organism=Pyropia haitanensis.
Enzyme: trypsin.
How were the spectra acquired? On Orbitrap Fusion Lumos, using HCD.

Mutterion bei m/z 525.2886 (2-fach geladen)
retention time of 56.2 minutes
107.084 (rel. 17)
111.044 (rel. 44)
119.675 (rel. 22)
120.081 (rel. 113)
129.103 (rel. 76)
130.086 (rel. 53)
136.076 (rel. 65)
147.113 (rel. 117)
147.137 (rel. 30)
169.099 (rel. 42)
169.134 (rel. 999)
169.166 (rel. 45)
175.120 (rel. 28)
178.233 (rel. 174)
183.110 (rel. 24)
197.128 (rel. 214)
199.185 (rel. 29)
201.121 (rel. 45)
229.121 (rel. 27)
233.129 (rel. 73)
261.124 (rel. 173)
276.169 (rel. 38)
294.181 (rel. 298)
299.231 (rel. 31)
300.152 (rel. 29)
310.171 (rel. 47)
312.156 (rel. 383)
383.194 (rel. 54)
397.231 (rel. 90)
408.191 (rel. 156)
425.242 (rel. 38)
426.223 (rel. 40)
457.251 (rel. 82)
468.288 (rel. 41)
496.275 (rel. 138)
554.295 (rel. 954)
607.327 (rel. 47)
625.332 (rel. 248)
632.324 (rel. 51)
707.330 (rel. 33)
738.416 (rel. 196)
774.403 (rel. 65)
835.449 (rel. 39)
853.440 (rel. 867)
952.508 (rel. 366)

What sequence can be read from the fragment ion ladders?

Charge 2+ and m/z 525.2886 put the neutral mass of the precursor at 1048.563 Da.

From a start of water plus a proton (19.018), the y ions read from the C-terminal end:
y1 147.113: +128.095 = K
y2 294.181: +147.068 = F
y3 457.251: +163.070 = Y
y4 554.295: +97.044 = P
y5 625.332: +71.037 = A
y6 738.416: +113.084 = L/I
y7 853.440: +115.024 = D
y8 952.508: +99.068 = V
Step from the last y ion to MH+: 97.06 = P

With a proton (1.007) as the starting point, the b ladder from the N-terminus reads:
b2 197.128: +196.121 = possibly P + V
b3 312.156: +115.028 = D
b4 425.242: +113.086 = L/I
b5 496.275: +71.033 = A

The matched peptide is PVDIAPYFK, calculated mass 1048.559 Da. The ladders do not distinguish L from I.

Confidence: high
Identified fragments:
F immonium: 120.081
y1-H2O: 129.103
y1-NH3: 130.086
Y immonium: 136.076
y1: 147.113
a2: 169.134
b2: 197.128
PY-CO internal: 233.129
PY internal: 261.124
y2-H2O: 276.169
y2: 294.181
DIA internal: 300.152
b3: 312.156
PYF internal: 408.191
b4: 425.242
y3: 457.251
b5: 496.275
y4: 554.295
y5: 625.332
y6: 738.416
y7: 853.440
y8: 952.508